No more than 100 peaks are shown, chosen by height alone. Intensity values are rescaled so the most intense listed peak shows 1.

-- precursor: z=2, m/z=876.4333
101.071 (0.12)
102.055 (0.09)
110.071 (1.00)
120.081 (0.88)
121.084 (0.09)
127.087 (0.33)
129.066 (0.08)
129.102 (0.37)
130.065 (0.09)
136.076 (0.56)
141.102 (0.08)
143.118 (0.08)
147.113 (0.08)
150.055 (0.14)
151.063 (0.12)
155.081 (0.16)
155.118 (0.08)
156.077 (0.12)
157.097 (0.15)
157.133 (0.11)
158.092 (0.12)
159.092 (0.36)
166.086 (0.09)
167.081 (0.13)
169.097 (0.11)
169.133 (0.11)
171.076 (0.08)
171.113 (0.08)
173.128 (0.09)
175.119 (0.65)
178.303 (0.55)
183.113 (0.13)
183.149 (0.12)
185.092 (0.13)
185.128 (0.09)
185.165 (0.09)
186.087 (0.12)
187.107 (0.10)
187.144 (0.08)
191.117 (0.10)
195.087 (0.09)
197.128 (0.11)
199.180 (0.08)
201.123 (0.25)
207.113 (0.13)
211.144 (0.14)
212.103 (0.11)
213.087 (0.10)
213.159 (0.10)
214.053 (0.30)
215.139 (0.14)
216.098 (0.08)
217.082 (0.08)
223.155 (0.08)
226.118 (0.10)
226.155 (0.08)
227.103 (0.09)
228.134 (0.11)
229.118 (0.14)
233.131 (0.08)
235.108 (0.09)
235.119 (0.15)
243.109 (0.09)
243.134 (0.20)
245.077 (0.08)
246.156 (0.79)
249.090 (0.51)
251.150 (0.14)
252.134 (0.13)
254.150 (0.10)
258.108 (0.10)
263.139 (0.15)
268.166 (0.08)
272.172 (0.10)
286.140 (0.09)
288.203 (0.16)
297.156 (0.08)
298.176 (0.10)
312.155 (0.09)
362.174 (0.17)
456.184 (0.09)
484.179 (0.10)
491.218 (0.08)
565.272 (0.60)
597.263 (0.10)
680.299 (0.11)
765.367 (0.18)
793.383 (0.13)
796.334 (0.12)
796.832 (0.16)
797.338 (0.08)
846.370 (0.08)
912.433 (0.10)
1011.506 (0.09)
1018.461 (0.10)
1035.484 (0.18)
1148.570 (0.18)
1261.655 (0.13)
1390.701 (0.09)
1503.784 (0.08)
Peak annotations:
m/z 175.119: y1 +R
m/z 246.156: y2 +A
m/z 565.272: y5 +GFD
m/z 680.299: y6 +D
m/z 793.383: y7 +L
m/z 1035.484: y9 +NQ
m/z 1148.570: y10 +I
m/z 1261.655: y11 +L
m/z 1390.701: y12 +E
m/z 1503.784: y13 +L
m/z 249.090: b2 +TM[Oxidation]
m/z 362.174: b3 +L
m/z 491.218: b4 +E
m/z 158.092: y1-NH3
m/z 1018.461: y9-NH3
m/z 185.092: b2-CH4SO
m/z 298.176: b3-CH4SO
m/z 286.140: int. LDG
m/z 101.071: Q immonium
m/z 102.055: E immonium
m/z 120.081: F immonium
m/z 121.084: F immonium isotope
Peptide: TM[Oxidation]LELINQLDGFDAR
Confidence: 99%
PTMs: oxidation on M2 | Calculated monoisotopic mass: 1750.8560 Da | Explained intensity: 32% | Bond coverage: 10 of 14 | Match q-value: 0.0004 | Organism: Scylla paramamosain | Neutral mass: 1750.852 Da

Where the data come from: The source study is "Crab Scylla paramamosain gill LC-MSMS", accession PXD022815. Source organism: Scylla paramamosain. Proteins were proteolysed with trypsin. Acquisition: HCD on Orbitrap Fusion Lumos.